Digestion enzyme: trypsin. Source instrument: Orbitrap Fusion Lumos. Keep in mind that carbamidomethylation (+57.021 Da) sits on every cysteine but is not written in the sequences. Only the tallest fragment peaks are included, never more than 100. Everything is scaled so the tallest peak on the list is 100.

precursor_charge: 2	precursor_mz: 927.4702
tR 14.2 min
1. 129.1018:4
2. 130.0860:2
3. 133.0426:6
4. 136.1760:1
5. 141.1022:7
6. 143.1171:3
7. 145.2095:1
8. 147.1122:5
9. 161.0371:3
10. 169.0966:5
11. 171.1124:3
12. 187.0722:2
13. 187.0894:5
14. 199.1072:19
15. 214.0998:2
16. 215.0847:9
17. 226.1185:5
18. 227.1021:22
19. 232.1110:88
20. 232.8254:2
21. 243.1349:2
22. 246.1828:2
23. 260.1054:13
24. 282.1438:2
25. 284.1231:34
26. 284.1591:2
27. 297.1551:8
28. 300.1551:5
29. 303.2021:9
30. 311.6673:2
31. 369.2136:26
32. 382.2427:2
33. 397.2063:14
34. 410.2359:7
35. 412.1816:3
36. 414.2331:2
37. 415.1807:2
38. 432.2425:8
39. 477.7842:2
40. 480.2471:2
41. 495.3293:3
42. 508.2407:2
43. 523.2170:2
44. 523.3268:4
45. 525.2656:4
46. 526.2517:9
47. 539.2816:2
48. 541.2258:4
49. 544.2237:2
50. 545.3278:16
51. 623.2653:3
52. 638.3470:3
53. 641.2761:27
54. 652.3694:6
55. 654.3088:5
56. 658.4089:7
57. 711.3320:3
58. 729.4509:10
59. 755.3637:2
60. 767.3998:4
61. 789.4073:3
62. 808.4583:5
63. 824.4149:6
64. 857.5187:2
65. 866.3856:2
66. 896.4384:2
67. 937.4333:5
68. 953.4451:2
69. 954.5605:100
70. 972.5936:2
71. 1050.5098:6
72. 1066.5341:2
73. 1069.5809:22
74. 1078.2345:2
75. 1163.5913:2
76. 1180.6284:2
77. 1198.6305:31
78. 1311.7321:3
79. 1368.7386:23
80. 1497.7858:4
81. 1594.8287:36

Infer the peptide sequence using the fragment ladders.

Precursor at m/z 927.4702 and 2+, hence neutral mass 1852.926 Da.

The y series is read from the C-terminus and starts from water plus a proton (19.018):
y1 147.1122: +128.0944 = K
y2 246.1828: +99.0706 = V
y3 303.2021: +57.0193 = G
y4 432.2425: +129.0404 = E
y5 545.3278: +113.0853 = L/I
y6 658.4089: +113.0811 = L/I
y7 729.4509: +71.0420 = A
y8 857.5187: +128.0678 = Q
y9 954.5605: +97.0418 = P
y10 1069.5809: +115.0204 = D
y11 1198.6305: +129.0496 = E
y12 1311.7321: +113.1016 = L/I
y13 1368.7386: +57.0065 = G
y14 1497.7858: +129.0472 = E
y15 1594.8287: +97.0429 = P
From the last y ion to the intact peptide (MH+): 259.10 = a mass that would fit C(+57.02) + V, or M + Q

Combined: {259.10}PEGLEDPQALLEGVK. These steps give only the mass of each gap. Mass does not tell L from I, so L stands for either.

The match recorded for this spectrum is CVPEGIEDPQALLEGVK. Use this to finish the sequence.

C(+57.02)V accounts for the 259.10 gap (calc. 259.099).
Peptide mass: 1852.924 Da (calculated).

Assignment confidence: firm, 99%
Annotation:
- 129.1018: y1-H2O
- 130.0860: y1-NH3
- 133.0426: a1
- 143.1171: internal GI-CO
- 147.1122: y1
- 171.1124: internal GI
- 187.0722: internal EG
- 199.1072: internal PE-CO
- 226.1185: internal PQ
- 227.1021: internal PE
- 232.1110: a2
- 243.1349: internal IE
- 246.1828: y2
- 260.1054: b2
- 282.1438: internal EGI-H2O
- 284.1231: internal PEG
- 297.1551: internal PQA
- 300.1551: internal EGI
- 303.2021: y3
- 397.2063: internal PEGI
- 410.2359: internal PQAL
- 412.1816: internal DPQA
- 414.2331: y4-H2O
- 415.1807: internal GIED
- 432.2425: y4
- 477.7842: y9++
- 523.3268: internal PQALL
- 526.2517: internal PEGIE
- 545.3278: y5
- 641.2761: internal PEGIED
- 652.3694: internal PQALLE
- 658.4089: y6
- 729.4509: y7
- 789.4073: y15-NH3++
- 857.5187: y8
- 954.5605: y9
- 1069.5809: y10
- 1180.6284: y11-H2O
- 1198.6305: y11
- 1311.7321: y12
- 1368.7386: y13
- 1497.7858: y14
- 1594.8287: y15